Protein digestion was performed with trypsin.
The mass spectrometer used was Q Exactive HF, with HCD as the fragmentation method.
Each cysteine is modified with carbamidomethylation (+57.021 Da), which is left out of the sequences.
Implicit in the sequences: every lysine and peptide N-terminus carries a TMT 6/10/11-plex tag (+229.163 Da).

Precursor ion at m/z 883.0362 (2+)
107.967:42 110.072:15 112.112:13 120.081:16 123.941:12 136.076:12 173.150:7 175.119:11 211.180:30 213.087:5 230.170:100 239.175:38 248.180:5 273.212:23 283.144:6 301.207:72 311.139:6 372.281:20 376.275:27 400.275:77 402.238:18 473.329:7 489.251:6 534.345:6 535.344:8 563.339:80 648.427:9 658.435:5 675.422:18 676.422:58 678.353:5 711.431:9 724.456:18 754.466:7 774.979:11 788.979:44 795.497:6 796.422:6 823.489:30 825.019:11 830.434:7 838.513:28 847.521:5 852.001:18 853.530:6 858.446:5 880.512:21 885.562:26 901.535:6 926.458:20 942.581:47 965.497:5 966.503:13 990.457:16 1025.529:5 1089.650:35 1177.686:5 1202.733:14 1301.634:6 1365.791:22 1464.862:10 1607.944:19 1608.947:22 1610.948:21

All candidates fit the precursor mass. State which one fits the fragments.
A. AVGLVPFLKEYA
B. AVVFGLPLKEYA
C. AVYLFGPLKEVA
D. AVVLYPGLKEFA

The peptide is AVYLFGPLKEVA (C).

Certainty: very high
Peaks accounted for:
m/z 120.081: imm. F
m/z 136.076: imm. Y
m/z 230.170: tag ion
m/z 273.212: a1
m/z 301.207: b1
m/z 372.281: a2
m/z 400.275: b2
m/z 535.344: a3
m/z 563.339: b3
m/z 648.427: a4
m/z 675.422: y4
m/z 676.422: b4
m/z 724.456: b9 2+
m/z 788.979: b10 2+
m/z 795.497: a5
m/z 823.489: b5
m/z 838.513: b11 2+
m/z 880.512: b6
m/z 885.562: y6
m/z 942.581: y7
m/z 1089.650: y8
m/z 1202.733: y9
m/z 1365.791: y10
m/z 1464.862: y11